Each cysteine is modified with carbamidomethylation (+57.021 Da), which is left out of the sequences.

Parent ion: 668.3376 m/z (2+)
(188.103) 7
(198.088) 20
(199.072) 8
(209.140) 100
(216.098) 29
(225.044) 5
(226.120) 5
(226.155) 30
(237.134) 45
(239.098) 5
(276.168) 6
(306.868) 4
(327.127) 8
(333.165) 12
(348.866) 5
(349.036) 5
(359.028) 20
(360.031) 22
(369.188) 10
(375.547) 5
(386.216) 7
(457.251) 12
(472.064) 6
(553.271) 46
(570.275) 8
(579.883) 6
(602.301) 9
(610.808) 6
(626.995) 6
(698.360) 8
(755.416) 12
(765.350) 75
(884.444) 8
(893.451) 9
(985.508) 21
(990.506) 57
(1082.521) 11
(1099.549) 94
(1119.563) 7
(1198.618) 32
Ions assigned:
- int NT-28, 188.103
- int NT-18, 198.088
- a2, 209.140
- int NT, 216.098
- b2, 237.134
- b3-18, 333.165
- y3-17, 369.188
- y3, 386.216
- y4, 457.251
- y7, 755.416
- y9, 985.508
- y10-17, 1082.521
- y10, 1099.549
- y11, 1198.618
Leading candidate: HVNTEQAVAPNR (confidence 0.90)
PTMs: none | Molecular formula: C55H90N20O19 | Calculated monoisotopic mass: 1334.6691 Da | Cleavages seen: 6 of 11 | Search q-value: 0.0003 | Order not shown by the fragments: T4-E5, Q6-V8, P10-R12

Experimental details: Biological source: Leishmania mexicana MHOM/GT/2001/U1103. Conditions of this sample: strain: MHOM/GT/2001/U1103 Cas9 T7; material: flagellar skeletons (axonemes) of promastigotes; genotype: parental (Cas9 T7); extract: detergent- and salt-insoluble flagellar skeleton fraction. Digestion: trypsin. Note that the data were acquired on Q Exactive with HCD fragmentation.